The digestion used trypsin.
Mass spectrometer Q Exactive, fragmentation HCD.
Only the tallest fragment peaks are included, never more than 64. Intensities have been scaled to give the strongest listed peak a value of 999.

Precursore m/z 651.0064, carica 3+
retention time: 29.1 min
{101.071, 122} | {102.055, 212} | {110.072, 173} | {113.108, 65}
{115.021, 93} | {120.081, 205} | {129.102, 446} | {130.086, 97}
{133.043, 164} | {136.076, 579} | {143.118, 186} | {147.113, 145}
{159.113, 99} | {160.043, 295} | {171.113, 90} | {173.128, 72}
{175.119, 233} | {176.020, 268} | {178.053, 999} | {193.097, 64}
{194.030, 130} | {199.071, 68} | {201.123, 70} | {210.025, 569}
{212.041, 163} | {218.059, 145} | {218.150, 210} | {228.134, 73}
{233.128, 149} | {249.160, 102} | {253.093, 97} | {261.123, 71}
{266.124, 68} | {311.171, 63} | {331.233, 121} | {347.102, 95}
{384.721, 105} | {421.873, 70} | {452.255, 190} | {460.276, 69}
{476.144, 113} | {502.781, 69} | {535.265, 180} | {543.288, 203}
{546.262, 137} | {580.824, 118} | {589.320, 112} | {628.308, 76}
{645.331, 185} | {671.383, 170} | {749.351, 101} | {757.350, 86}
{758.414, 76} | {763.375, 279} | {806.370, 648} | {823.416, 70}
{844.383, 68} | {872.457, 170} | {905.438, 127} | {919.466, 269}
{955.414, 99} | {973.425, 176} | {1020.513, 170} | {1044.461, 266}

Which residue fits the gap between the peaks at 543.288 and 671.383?
Between the peaks lies a gap of 128.095, matching lysine (K), for which the residue mass is 128.095.

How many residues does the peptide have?
17 residues.

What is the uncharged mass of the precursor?
The calculation (m/z − 1.00728) × 3 returns 1949.997 Da.

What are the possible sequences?
TGRLDKPYTGVIDC(cam)TVR (99%)

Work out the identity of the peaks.
175.119 y1; 535.265 y4; 763.375 y6; 919.466 y8; 1020.513 y9; 543.288 b5; 671.383 b6; 384.721 b7(2+); 645.331 precursor-NH3(3+); 133.043 imm. C(cam); 136.076 imm. Y

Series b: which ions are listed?
b5, b6 and b7.

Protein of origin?
ADP/ATP translocase (BOX15_Mlig015634g1, A0A267FYQ0), residues 50 to 66.